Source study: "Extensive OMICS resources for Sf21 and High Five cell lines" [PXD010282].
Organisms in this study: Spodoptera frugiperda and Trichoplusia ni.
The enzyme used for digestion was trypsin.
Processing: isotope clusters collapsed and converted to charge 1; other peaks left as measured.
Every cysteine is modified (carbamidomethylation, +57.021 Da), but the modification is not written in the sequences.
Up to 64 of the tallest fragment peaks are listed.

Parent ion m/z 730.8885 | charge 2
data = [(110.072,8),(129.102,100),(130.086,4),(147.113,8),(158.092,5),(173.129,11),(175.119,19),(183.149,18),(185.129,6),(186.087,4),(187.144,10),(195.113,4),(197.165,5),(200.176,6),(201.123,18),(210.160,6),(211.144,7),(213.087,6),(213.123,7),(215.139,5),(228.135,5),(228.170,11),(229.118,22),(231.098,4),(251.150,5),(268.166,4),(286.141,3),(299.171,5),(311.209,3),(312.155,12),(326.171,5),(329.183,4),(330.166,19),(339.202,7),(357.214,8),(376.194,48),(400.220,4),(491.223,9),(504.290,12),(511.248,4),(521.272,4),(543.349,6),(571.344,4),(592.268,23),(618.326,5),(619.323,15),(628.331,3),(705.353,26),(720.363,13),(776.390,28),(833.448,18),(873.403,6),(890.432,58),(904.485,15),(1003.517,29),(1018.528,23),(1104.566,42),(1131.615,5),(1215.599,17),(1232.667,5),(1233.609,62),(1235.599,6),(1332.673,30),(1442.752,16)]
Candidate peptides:
1. KVETLNALTDSNR (prob. 55%)
2. KVETLNAITDSNR (prob. 40%)
Leucine and isoleucine cannot be told apart here.
Measured neutral mass: 1459.762 Da
Peak annotations under the best match: y11 at 1233.61 | y8 at 890.43 | y3 at 376.19 | y10 at 1104.57 | y12 at 1332.67 | y9 at 1003.52 | y7 at 776.39 | y6 at 705.35 | y5 at 592.27 | int. VE at 229.12 | int. VET at 330.17 | y1 at 175.12 | int. VE-CO at 201.12 | y11-H2O at 1215.60 | int. VET-H2O at 312.16 | b2 at 228.17 | int. TL-CO at 187.14 | y4 at 491.22 | b3 at 357.21 | b3-H2O at 339.20 | b2-NH3 at 211.14 | y8-NH3 at 873.40 | int. AL at 185.13 | int. ET-H2O at 213.09 | a2 at 200.18 | b2-H2O at 210.16 | a5 at 543.35 | int. TL at 215.14 | int. LNA at 299.17 | int. LN at 228.14 | y1-NH3 at 158.09 | b5 at 571.34 | int. TLNA at 400.22 | int. ET at 231.10 | int. TLN at 329.18 | int. NA at 186.09